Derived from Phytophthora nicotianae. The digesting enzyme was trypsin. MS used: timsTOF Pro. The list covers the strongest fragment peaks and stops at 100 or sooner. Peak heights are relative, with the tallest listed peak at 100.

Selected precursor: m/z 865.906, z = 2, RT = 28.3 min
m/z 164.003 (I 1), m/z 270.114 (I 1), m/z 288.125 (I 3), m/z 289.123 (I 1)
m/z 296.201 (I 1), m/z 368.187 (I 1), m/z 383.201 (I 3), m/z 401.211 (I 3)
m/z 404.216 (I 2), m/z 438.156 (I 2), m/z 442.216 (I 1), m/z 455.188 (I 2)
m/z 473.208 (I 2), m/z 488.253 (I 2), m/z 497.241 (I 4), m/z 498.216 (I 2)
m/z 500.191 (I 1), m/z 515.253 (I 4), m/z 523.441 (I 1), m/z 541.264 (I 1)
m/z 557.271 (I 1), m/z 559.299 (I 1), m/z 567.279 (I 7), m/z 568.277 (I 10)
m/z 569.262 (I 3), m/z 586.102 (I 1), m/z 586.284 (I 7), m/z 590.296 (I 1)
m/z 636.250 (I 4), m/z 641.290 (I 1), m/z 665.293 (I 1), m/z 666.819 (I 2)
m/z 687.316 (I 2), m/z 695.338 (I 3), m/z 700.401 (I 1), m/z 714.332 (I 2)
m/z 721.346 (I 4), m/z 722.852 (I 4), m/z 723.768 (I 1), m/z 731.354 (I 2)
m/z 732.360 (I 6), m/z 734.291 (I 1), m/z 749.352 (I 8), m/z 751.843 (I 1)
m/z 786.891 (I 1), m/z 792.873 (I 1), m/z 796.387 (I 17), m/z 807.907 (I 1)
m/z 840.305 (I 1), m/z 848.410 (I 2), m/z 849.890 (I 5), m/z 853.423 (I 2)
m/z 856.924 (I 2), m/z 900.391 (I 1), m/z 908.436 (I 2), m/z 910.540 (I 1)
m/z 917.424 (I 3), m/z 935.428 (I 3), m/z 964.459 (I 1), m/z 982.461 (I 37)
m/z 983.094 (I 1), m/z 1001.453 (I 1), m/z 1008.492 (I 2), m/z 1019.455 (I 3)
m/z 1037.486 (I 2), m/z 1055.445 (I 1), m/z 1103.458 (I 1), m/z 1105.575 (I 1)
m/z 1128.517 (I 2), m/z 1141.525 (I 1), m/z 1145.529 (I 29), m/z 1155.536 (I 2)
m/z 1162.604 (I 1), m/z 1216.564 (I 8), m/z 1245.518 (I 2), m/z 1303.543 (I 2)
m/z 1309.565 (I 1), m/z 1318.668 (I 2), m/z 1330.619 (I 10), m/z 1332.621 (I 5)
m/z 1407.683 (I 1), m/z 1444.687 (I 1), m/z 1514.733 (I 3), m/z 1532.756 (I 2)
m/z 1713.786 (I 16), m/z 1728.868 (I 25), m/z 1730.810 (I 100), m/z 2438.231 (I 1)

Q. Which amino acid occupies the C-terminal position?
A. Lysine (K).

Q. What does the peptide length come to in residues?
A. 14 amino acid residues.

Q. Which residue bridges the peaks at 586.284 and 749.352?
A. A residue mass of 163.063, that of tyrosine (Y), matches the observed gap of 163.068.

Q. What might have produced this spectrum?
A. ESAINAYWTQYQEK
Estimated confidence: 99%
Alternatives: none found

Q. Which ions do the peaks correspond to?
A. y3 at 404.22, b5-18 at 497.24, b5-17 at 498.22, b5 at 515.25, y4 at 567.28, b6-18 at 568.28, b6-17 at 569.26, b6 at 586.28, y5 at 695.34, b7 at 749.35, y13-17^2+ at 792.87, y6 at 796.39, b8-18 at 917.42, b8 at 935.43, y7-18 at 964.46, y7 at 982.46, b9-17 at 1019.46, y8 at 1145.53, y9 at 1216.56, y10 at 1330.62, y12 at 1514.73, precursor at 1730.81

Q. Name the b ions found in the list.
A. b5, b6, b7 and b8.

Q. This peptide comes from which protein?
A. Plasma membrane ATPase (PMA1b, Q0Q5F2), residues 806 to 819; number of other genes with the same peptide: 5.

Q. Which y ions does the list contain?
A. y3, y4, y5, y6, y7, y8, y9, y10 and y12.

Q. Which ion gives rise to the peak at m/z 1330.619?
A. Peak m/z 1330.619 -> y10: the last 10 residues (NAYWTQYQEK), charge 1+.